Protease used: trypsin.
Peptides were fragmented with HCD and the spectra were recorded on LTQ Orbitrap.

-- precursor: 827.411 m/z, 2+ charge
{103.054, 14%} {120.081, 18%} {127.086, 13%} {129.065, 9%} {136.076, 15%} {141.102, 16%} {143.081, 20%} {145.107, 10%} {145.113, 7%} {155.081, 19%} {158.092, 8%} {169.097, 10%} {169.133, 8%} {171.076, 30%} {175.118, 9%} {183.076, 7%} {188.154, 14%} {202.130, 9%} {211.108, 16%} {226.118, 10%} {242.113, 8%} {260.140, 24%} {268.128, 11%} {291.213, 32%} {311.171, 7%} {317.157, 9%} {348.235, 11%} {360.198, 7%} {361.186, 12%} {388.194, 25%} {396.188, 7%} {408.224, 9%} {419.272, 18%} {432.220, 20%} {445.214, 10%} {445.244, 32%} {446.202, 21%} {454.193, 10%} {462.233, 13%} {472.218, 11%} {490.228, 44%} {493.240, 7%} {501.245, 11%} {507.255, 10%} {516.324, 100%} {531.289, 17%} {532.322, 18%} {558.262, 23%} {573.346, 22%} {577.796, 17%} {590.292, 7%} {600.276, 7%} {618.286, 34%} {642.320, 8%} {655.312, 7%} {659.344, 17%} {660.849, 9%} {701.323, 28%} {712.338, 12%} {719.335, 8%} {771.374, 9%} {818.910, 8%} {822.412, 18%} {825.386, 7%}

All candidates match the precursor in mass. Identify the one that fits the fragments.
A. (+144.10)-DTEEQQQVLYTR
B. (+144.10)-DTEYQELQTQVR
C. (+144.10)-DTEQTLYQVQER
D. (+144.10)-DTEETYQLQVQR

C ((+144.10)-DTEQTLYQVQER).

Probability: 0.99
Peak labels: imm Y at 136.08, y1-NH3 at 158.09, y1 at 175.12, b1 at 260.14, b2 at 361.19, y3 at 432.22, a3 at 462.23, b3-H2O at 472.22, b3 at 490.23, y4 at 531.29, a4 at 590.29, b4-H2O at 600.28, b4 at 618.29, y5-NH3 at 642.32, y5 at 659.34, b5-H2O at 701.32, b5 at 719.34, precursor-NH3++ at 818.91, y6 at 822.41